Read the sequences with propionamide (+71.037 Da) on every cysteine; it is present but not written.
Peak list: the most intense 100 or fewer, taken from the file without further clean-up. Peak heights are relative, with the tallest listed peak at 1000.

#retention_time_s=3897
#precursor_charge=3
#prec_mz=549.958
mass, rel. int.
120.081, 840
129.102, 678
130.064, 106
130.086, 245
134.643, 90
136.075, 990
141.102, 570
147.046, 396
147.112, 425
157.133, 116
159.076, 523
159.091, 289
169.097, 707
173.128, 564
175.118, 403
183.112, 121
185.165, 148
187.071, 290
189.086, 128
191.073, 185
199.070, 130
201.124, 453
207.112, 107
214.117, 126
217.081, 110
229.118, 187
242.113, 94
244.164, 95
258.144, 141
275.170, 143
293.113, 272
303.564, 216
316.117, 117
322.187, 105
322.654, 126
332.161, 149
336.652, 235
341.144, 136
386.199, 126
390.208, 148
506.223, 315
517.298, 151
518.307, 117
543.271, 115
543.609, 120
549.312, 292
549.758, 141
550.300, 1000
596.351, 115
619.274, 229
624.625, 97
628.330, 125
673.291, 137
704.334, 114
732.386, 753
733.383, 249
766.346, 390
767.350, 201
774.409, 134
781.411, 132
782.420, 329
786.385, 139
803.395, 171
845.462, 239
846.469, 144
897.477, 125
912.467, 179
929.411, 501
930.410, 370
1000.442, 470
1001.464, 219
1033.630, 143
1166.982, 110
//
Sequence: YEVNPSLISQLEQK
Chance of being right: 99%
Mods: none
Matched intensity: 28%
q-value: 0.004
Source protein: CTP synthase 2 (CTPS2, Q1RMS2)
Precursor neutral mass: 1646.852 Da
Identified fragments:
129.10	y1-H2O
130.09	y1-NH3
136.08	immonium Y
147.11	y1
258.14	y2-NH3
275.17	y2
293.11	b2
386.20	y3-H2O
506.22	b4
517.30	y4
628.33	y5-NH3
673.29	b6-NH3
732.39	y6
733.38	y6+i
803.40	b7
845.46	y7
846.47	y7+i

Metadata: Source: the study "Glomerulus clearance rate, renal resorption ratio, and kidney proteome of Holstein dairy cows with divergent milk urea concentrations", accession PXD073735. The sample derives from Bos taurus. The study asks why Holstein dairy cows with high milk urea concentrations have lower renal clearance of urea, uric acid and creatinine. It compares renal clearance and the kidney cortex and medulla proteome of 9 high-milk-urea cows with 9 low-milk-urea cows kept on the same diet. Digested with trypsin. Instrument: Q Exactive HF.